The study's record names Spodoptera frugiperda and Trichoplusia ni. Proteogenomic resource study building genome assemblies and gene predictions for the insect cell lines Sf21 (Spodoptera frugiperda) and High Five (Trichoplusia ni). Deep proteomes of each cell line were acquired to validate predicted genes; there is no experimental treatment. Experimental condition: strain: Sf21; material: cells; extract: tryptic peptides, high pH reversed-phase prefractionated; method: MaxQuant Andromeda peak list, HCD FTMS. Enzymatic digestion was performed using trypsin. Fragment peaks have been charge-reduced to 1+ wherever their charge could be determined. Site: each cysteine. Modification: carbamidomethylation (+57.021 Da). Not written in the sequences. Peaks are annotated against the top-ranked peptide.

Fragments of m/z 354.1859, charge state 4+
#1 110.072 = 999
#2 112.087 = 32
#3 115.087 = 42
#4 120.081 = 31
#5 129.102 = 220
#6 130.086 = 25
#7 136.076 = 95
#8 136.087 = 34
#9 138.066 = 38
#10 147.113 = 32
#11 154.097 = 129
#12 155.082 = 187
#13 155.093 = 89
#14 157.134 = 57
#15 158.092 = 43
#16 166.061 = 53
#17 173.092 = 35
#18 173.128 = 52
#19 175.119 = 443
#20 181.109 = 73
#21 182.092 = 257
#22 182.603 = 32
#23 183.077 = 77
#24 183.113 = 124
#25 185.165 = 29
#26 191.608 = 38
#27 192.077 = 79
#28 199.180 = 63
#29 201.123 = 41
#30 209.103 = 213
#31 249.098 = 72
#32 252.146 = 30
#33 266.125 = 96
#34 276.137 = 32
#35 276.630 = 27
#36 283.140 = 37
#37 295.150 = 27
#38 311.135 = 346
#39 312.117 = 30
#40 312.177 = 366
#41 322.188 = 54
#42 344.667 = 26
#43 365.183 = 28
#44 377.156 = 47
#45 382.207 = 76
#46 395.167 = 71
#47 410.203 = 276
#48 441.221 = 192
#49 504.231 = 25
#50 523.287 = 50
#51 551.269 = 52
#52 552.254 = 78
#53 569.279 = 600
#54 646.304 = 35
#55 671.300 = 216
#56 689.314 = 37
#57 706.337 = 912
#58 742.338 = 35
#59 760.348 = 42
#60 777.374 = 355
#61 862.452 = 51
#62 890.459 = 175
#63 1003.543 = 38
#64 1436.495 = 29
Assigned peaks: 110.072 [immonium H]; 112.087 [immonium R-NH3]; 155.082 [a2]; 158.092 [y1-NH3]; 175.119 [y1]; 181.109 [internal AH-CO]; 183.077 [b2]; 209.103 [internal AH]; 266.125 [internal HQ]; 276.137 [y4-H2O++]; 276.630 [y4-NH3++]; 295.150 [y2-NH3]; 312.117 [b3]; 312.177 [y2]; 322.188 [internal LAH]; 344.667 [y5-H2O++]; 377.156 [internal HQE-H2O]; 395.167 [internal HQE]; 441.221 [y3]; 551.269 [y4-H2O]; 552.254 [y4-NH3]; 569.279 [y4]; 689.314 [y5-NH3]; 706.337 [y5]; 760.348 [y6-NH3]; 777.374 [y6]; 890.459 [y7]; 1003.543 [y8]
Proposed peptide: [Gln->pyro-Glu]-QAEVLLAHQEHR
Match confidence: 99%
Modified residues: cyclisation to pyroglutamate on the N-terminus
Molecular formula: C61H96N20O19
Error: -1.1 ppm
Cleavages seen: 10 of 11
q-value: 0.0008
Observed mass: 1412.714 Da